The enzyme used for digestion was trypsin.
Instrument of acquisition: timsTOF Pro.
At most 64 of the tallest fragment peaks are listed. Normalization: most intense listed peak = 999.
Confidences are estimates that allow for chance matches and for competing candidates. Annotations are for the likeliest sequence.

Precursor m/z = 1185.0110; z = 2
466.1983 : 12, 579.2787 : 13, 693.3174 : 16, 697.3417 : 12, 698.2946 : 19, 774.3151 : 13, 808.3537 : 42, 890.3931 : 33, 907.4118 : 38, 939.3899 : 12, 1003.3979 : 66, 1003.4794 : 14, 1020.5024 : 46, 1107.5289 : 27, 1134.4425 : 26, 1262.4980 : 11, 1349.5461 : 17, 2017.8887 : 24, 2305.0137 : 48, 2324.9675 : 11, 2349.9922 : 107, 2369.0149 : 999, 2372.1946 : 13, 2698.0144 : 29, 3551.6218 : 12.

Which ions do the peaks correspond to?
b4+: 466.1983
b5+: 579.2787
b6+: 693.3174
y6+: 698.2946
b7+: 808.3537
b8-NH3+: 890.3931
b8+: 907.4118
y9+: 1003.3979
b9-NH3+: 1003.4794
b9+: 1020.5024
b10+: 1107.5289
y10+: 1134.4425
y11+: 1262.4980
y12+: 1349.5461
y18+: 2017.8887
precursor+: 2369.0149

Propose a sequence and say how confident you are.
TSYNLNDVLSQMGM[Oxidation]TDM[Oxidation]FGGR
Conf.: 0.98

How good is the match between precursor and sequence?
The calculated m/z comes out at 1185.0140, for an error of -2.5 ppm.